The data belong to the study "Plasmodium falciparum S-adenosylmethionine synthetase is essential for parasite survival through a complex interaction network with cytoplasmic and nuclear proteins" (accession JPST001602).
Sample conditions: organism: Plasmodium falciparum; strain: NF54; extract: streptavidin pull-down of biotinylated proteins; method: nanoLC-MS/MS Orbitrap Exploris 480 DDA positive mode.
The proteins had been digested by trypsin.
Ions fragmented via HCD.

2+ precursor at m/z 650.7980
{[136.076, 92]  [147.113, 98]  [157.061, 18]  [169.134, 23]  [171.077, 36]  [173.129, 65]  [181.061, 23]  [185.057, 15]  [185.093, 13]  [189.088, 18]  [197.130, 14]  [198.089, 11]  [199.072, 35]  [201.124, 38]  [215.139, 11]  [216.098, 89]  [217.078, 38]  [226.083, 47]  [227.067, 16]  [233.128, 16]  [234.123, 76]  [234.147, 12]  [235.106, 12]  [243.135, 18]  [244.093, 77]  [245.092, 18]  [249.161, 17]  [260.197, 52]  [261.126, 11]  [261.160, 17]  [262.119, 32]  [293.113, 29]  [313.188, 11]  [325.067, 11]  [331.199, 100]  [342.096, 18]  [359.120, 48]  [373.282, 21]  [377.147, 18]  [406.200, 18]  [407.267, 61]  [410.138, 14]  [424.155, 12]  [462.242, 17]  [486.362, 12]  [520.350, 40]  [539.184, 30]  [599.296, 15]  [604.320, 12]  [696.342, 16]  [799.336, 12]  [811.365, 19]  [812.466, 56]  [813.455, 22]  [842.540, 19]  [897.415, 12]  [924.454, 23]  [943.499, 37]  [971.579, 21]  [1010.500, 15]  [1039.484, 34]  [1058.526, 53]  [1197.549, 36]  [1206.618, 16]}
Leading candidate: NFDLDSFMPSK
How sure: secure
Alternatives: n/a
PTMs: none; Precursor error: +0.7 ppm; Share of listed intensity explained: 24%
Marked peaks: 147.113 y1 | 234.123 a2 | 234.147 y2 | 245.092 b2-NH3 | 262.119 b2 | 313.188 y3-H2O | 331.199 y3 | 377.147 b3 | 462.242 y4 | 696.342 y6 | 811.365 y7 | 924.454 y8 | 1039.484 y9